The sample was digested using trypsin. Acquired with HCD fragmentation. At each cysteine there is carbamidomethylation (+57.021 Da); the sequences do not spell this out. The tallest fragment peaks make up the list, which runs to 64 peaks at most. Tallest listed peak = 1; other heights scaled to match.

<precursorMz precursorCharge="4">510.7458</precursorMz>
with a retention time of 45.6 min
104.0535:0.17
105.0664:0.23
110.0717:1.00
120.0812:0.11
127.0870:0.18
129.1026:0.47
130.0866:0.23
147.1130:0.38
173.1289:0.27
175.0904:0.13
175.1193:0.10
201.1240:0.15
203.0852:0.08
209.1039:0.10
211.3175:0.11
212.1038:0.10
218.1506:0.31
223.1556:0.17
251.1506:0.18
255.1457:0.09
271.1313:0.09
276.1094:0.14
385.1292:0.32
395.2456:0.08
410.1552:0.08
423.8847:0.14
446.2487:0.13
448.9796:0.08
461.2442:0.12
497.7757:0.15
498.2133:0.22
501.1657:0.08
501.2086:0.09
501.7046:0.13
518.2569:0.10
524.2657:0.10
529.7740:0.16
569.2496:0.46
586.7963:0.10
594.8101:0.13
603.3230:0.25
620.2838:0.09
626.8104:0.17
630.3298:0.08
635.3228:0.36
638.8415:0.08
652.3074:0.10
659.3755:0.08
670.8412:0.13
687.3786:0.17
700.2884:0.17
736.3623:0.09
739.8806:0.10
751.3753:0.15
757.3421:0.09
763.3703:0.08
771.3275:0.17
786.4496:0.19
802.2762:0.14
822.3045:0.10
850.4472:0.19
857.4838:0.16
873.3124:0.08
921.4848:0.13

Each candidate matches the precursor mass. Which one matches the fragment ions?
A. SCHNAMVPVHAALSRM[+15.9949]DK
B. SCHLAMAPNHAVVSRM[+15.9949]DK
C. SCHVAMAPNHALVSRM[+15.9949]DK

Choice B (SCHLAMAPNHAVVSRM[+15.9949]DK). Looking at matched b and y ions, we get 3 for A, 17 for B and 4 for C.

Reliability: 0.99
Annotated peaks: imm H at 110.0717, y1-18 at 129.1026, b5 at 569.2496, y1 at 147.1130, y11(2+) at 635.3228, b3 at 385.1292, y11-64(2+) at 603.3230, y1-17 at 130.0866, b4 at 498.2133, y7-64 at 786.4496, y7 at 850.4472, internal HL at 251.1506, y6-64 at 687.3786, y11-17(2+) at 626.8104, b6 at 700.2884, imm M at 104.0535, internal HL-28 at 223.1556, b7 at 771.3275, y8-64 at 857.4838, y9(2+) at 529.7740, y6 at 751.3753, y9-64(2+) at 497.7757, y11(3+) at 423.8847, internal AM-28 at 175.0904, y12(2+) at 670.8412, y8 at 921.4848, y8(2+) at 461.2442, internal HA at 209.1039, y5 at 652.3074, internal PN at 212.1038, y10(2+) at 586.7963, y13(2+) at 736.3623, y16(4+) at 448.9796, y12-64(2+) at 638.8415, internal AM at 203.0852, y14-17(2+) at 763.3703